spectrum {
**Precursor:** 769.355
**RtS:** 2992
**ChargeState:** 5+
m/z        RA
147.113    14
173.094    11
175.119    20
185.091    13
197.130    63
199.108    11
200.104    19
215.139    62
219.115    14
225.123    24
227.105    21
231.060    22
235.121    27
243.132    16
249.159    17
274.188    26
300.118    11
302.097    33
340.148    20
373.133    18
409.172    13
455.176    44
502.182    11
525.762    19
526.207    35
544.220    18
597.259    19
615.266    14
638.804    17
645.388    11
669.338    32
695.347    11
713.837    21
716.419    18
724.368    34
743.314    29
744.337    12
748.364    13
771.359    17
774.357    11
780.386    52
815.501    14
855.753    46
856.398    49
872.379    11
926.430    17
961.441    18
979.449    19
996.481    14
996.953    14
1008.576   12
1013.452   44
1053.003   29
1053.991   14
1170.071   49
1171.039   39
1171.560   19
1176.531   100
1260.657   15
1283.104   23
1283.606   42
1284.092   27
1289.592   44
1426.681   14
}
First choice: EIDDAAQFATTDPEPHLEELGHHIYSSDSSFEVR
Reliability: strong
Calculated monoisotopic mass: 3841.7344 Da
Intensity explained: 64%
Bond coverage: 16 of 33
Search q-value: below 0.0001
Protein's organism: Homo sapiens
Precursor neutral mass: 3841.739 Da
Peak labels:
int. AT	173.094
y1	175.119
int. PE-CO	199.108
int. AQ	200.104
a2	215.139
int. FA	219.115
b2-H2O	225.123
int. PE	227.105
int. PH	235.121
b2	243.132
y2	274.188
int. DDA	302.097
b3-H2O	340.148
b4-H2O	455.176
b5-H2O	526.207
b5	544.220
b6-H2O	597.259
b6	615.266
y12²⁺	713.837
y6	724.368
b7	743.314
y20³⁺	780.386
y22³⁺	855.753
b8-H2O	872.379
y8	926.430
b9	961.441
y9	1013.452
y18²⁺	1053.003
y20²⁺	1170.071
y10	1176.531
y22²⁺	1283.104
y22²⁺+i	1283.606
y11	1289.592
y12	1426.681

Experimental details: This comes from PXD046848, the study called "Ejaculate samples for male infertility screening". The biological material was derived from Homo sapiens. Sample details: material: spermatozoa; clinical group: healthy normozoospermic fertile. Proteolysis: trypsin. Instrument | Q Exactive HF.